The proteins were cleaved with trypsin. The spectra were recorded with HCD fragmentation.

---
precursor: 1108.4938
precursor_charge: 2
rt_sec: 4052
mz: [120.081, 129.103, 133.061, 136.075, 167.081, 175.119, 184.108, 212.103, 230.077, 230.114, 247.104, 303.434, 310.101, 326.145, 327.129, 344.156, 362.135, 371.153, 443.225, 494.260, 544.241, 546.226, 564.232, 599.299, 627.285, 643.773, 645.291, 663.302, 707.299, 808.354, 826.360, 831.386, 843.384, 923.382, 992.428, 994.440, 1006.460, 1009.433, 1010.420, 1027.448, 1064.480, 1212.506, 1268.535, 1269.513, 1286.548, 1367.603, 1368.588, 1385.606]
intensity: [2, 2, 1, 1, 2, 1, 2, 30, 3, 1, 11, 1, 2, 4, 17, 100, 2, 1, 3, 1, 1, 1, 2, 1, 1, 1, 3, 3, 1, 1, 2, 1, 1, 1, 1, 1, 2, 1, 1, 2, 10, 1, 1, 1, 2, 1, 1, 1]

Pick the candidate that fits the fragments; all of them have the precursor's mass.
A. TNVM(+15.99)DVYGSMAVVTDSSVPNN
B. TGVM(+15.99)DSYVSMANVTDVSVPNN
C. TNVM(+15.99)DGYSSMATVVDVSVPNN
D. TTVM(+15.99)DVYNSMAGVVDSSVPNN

Answer D: TTVM(+15.99)DVYNSMAGVVDSSVPNN. Matches (b and y ions) = 4 for A, 4 for B, 4 for C and 11 for D.

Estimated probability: 99%
Identified fragments: y1 at 133.061; imm. Y at 136.075; internal PN-CO at 184.108; internal PN at 212.103; y2-NH3 at 230.077; y2 at 247.104; y3-H2O at 326.145; y3-NH3 at 327.129; y3 at 344.156; internal VM(+15.99)D at 362.135; y4 at 443.225; b5-H2O at 546.226; b5 at 564.232; b6-CH4SO at 599.299; b6-H2O at 645.291; b6 at 663.302; b7-H2O at 808.354; b7 at 826.360; y8 at 831.386; b8-NH3 at 923.382; b9-H2O at 1009.433; b9-NH3 at 1010.420; b9 at 1027.448; b12-H2O at 1268.535; b12-NH3 at 1269.513; b12 at 1286.548; b13-H2O at 1367.603; b13-NH3 at 1368.588; b13 at 1385.606